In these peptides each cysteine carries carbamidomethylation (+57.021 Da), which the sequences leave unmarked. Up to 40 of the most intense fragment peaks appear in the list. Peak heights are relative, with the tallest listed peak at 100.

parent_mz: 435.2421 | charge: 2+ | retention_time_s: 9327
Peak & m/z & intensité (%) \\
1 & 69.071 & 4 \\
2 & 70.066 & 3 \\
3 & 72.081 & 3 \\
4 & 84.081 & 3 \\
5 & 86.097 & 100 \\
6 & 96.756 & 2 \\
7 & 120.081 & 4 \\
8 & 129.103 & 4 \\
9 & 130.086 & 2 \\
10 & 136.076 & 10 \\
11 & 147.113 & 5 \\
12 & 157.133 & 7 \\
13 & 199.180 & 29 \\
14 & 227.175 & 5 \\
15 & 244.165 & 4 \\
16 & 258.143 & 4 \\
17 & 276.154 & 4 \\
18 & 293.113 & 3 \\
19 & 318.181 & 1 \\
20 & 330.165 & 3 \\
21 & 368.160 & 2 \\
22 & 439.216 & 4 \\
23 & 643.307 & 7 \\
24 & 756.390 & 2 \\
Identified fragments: {"y1 +K": 147.113, "y2 +E": 276.154, "y3 +Y": 439.216, "y5 +GF": 643.307, "y6 +L": 756.390, "b2 +IL": 227.175, "y1-H2O": 129.103, "y1-NH3": 130.086, "y2-H2O": 258.143, "a2": 199.180, "int(YE)": 293.113, "int(LGF)": 318.181, "int(GFY)": 368.160, "Imm-K-NH3": 84.081, "Imm-L/I": 86.097, "Imm-F": 120.081, "Imm-Y": 136.076}
Likeliest peptide: ILGFYEK
Conf.: 0.99
Other candidates: -
Modifications: none | Molecular formula: C43H64N8O11 | Precursor mass error: +0.2 ppm | Matched intensity: 88% | Bond coverage: 5 of 6 | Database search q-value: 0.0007 | Residues whose order the peaks leave open: G3-F4

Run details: Sampled organism(s): Trichoplax sp. H2. Proteins were proteolysed with trypsin. These are HCD spectra acquired on Q Exactive.